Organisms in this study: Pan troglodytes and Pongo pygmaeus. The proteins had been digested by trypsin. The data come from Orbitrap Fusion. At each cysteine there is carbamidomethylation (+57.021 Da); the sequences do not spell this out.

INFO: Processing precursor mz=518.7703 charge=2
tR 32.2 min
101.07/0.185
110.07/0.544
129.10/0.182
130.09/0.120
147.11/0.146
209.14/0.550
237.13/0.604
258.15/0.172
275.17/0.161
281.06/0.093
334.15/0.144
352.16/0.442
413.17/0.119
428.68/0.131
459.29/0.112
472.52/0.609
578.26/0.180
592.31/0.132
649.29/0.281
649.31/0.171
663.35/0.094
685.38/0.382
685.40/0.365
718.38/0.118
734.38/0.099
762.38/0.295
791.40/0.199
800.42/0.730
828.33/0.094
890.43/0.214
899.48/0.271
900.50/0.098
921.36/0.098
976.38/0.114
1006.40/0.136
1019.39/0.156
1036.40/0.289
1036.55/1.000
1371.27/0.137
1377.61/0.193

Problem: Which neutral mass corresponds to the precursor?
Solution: 1035.526 Da, i.e. (m/z − 1.00728) × 2.

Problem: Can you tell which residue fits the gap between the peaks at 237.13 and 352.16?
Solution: The distance between the peaks is 115.03, which fits the residue mass of aspartate (D), 115.03.

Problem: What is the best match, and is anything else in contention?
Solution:
* HVDPEALQK, 0.99

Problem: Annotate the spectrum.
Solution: 101.07 [Q immonium], 110.07 [H immonium], 129.10 [y1-H2O], 130.09 [y1-NH3], 147.11 [y1], 209.14 [a2], 237.13 [b2], 258.15 [y2-NH3], 275.17 [y2], 334.15 [b3-H2O], 352.16 [b3], 459.29 [y4], 578.26 [b5], 649.29 [b6], 685.38 [y6], 734.38 [a7], 762.38 [b7], 800.42 [y7], 890.43 [b8], 899.48 [y8], 1036.55 [precursor]